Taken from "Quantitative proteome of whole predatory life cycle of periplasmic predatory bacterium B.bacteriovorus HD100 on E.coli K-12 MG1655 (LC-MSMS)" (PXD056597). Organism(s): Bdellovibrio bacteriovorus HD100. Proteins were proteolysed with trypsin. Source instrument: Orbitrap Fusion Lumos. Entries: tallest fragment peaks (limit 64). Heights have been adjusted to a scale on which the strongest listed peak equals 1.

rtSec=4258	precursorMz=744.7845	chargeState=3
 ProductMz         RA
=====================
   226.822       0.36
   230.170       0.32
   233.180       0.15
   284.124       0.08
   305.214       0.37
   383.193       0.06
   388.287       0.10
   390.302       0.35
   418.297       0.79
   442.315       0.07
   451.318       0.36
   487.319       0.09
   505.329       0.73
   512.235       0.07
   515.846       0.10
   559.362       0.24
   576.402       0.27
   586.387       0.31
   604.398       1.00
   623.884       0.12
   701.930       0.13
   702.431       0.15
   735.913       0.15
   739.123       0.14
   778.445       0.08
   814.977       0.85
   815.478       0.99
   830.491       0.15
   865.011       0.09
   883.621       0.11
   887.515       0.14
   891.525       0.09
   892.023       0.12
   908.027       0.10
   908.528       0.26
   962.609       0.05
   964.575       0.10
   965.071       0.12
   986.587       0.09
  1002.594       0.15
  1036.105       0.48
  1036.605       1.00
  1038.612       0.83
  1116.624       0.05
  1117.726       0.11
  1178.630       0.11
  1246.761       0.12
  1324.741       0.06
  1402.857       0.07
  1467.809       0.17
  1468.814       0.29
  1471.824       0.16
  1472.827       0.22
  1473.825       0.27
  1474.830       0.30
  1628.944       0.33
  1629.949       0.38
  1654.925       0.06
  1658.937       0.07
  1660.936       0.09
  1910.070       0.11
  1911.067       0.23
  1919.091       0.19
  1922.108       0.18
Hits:
  [TMTpro]-ISVPEGVESFK[TMTpro]K[TMTpro] - 0.99
Molecular formula: C84[13C]21H173N17[15N]6O28
Theoretical neutral mass: 2231.3347 Da
Error: -1.4 ppm
Matched intensity: 56%
Taxon: Bdellovibrio bacteriovorus
Precursor neutral mass: 2231.332 Da
Identified fragments:
ion	m/z
internal PEG	284.12
cleaved tag	305.21
internal VPEG	383.19
a1	390.30
b1	418.30
y2²⁺	442.32
y1	451.32
b2-H2O	487.32
b2	505.33
internal PEGVE	512.24
y3²⁺	515.85
y4²⁺	559.36
a3	576.40
b3-H2O	586.39
b3	604.40
y5²⁺	623.88
y7²⁺	701.93
y7²⁺ iso1	702.43
y9²⁺	814.98
y9²⁺ iso1	815.48
b5	830.49
y2	883.62
b6	887.52
b11²⁺	891.53
b11²⁺ iso1	892.02
y11²⁺	908.03
b7	986.59
y4	1117.73
y5	1246.76
y7	1402.86
y9	1628.94
y9 iso1	1629.95